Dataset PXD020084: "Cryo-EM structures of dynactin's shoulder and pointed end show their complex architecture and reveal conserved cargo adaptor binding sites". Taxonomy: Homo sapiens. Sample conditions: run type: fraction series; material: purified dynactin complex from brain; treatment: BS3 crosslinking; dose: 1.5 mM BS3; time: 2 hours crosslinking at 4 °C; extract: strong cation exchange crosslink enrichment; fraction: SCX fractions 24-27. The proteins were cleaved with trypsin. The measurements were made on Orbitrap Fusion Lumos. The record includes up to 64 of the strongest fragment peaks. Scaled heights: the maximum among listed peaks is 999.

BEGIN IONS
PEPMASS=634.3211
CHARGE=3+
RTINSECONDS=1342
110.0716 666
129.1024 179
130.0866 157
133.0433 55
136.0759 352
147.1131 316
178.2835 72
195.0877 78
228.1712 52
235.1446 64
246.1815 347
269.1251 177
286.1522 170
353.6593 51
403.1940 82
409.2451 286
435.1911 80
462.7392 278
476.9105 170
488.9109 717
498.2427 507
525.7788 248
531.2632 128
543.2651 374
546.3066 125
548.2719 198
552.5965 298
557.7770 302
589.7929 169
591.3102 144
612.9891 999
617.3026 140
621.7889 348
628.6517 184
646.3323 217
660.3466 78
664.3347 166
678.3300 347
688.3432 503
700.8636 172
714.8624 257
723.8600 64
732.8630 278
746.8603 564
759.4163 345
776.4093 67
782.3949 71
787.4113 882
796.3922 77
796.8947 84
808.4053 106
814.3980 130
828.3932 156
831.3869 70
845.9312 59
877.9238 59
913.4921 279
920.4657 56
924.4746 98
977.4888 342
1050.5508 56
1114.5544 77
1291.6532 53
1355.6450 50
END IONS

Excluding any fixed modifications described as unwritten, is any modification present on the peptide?
Yes. Modification(s): oxidation on M11.

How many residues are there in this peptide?
A total of 16 residues.

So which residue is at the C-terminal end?
The residue is lysine (K).

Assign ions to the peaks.
147.1131 [y1], 246.1815 [y2], 409.2451 [y3], 546.3066 [y4], 920.4657 [y7], 977.4888 [y8], 1114.5544 [y9], 557.7770 [y9^2], 808.4053 [y14^2], 591.3102 [y15^3], 286.1522 [b2], 617.3026 [b5], 688.3432 [b6], 787.4113 [b7], 924.4746 [b8], 462.7392 [b8^2], 548.2719 [b10^2], 621.7889 [b11^2], 1355.6450 [b12], 678.3300 [b12^2], 746.8603 [b13^2], 828.3932 [b14^2], 877.9238 [b15^2], 129.1024 [y1-H2O], 130.0866 [y1-NH3], 228.1712 [y2-H2O], 913.4921 [y8-CH4SO], 1050.5508 [y9-CH4SO], 525.7788 [y9-CH4SO^2], 776.4093 [y14-CH4SO^2], 269.1251 [b2-NH3], 1291.6532 [b12-CH4SO], 660.3466 [a6], 759.4163 [a7], 612.9891 [prec-CH4SO^3], 628.6517 [prec-NH3^3], 195.0877 [internal HG], 110.0716 [Imm-H], 136.0759 [Imm-Y]

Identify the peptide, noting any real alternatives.
ERPAYAVHGNM[Oxidation]LHYVK, probability 99%